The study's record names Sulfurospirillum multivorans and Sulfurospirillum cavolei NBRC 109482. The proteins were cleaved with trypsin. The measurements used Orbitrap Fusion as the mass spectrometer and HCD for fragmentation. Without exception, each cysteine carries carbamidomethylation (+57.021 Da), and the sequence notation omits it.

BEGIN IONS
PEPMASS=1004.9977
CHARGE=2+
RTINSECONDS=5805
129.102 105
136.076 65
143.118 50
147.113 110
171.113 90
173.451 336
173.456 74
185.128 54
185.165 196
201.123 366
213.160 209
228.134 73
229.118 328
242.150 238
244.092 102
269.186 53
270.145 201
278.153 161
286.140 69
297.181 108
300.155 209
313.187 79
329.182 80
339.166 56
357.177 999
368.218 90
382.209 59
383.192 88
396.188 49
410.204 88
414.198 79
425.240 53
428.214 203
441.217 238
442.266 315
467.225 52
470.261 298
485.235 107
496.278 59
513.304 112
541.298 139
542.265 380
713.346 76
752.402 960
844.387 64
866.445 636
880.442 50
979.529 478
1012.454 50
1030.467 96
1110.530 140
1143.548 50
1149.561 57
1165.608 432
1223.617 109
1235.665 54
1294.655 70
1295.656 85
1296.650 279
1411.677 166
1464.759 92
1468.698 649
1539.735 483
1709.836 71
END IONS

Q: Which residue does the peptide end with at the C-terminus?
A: Lysine (K).

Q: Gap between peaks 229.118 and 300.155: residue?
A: Measured gap 71.037 versus residue mass 71.037: a match to alanine (A).

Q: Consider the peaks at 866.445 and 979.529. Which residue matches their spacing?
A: The gap amounts to 113.084; the matching residue is leucine or isoleucine (L/I) at residue mass 113.084.

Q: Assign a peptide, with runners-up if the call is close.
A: DIAGLAGDMWLNPITYMK (99%)

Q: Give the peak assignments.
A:
- 129.102: y1-H2O
- 136.076: imm(Y)
- 143.118: internal-GL-CO
- 147.113: y1
- 171.113: internal-GL
- 185.128: internal-IA
- 201.123: a2
- 228.134: internal-LN
- 229.118: b2
- 242.150: internal-IAG
- 244.092: internal-AGD
- 278.153: y2
- 300.155: b3
- 313.187: internal-AGLA
- 329.182: a4
- 339.166: b4-H2O
- 357.177: b4
- 441.217: y3
- 442.266: a5
- 470.261: b5
- 513.304: a6
- 541.298: b6
- 542.265: y4
- 713.346: b8
- 752.402: y6
- 844.387: b9
- 866.445: y7
- 979.529: y8
- 1012.454: b10-H2O
- 1030.467: b10
- 1143.548: b11
- 1165.608: y9
- 1296.650: y10
- 1411.677: y11
- 1468.698: y12
- 1539.735: y13
- 1709.836: y15